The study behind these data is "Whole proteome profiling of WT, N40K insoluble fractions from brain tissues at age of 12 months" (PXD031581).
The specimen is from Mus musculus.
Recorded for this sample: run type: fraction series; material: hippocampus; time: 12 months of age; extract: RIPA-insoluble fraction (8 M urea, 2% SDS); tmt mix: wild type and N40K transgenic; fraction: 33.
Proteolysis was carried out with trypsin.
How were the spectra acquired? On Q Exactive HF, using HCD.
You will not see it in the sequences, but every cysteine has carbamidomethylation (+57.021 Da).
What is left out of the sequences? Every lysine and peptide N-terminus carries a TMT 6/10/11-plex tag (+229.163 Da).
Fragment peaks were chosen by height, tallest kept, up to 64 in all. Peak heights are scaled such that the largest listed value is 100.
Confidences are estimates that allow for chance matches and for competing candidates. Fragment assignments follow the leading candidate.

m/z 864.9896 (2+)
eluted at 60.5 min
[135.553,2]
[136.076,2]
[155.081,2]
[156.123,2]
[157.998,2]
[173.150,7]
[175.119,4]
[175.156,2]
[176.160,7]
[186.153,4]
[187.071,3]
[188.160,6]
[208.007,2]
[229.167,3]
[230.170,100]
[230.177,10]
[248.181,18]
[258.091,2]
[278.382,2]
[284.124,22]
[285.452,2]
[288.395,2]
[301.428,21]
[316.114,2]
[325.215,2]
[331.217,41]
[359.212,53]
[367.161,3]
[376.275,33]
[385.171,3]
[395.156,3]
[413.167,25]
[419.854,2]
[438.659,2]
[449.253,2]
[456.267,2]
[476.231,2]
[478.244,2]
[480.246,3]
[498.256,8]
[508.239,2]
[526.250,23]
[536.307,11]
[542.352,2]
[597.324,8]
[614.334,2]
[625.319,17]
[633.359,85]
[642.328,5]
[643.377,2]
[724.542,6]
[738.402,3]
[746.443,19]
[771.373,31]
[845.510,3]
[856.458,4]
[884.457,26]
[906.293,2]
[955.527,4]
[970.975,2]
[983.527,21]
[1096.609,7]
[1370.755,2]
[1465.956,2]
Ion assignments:
376.275	y(1)
536.307	y(2)
633.359	y(3)
746.443	y(4)
845.510	y(5)
1370.755	y(10)
359.212	b(1)
456.267	b(2)
642.328	b(4)
771.373	b(5)
884.457	b(6)
983.527	b(7)
1096.609	b(8)
331.217	a(1)
614.334	a(4)
856.458	a(6)
955.527	a(7)
155.081	internal PG
187.071	internal GE
258.091	internal PC
284.124	internal PGE
316.114	internal GEE
413.167	internal PGEE
526.250	internal PGEEL
625.319	internal PGEELV
230.170	cleaved tag
Plausible peptides:
* EPGEELVIPCK (very high)
Elemental formula: C71[13C]8H131N15[15N]2O23S
Monoisotopic mass: 1727.9534 Da
Error: +6.5 ppm
Explained intensity: 78%
Neutral mass: 1727.965 Da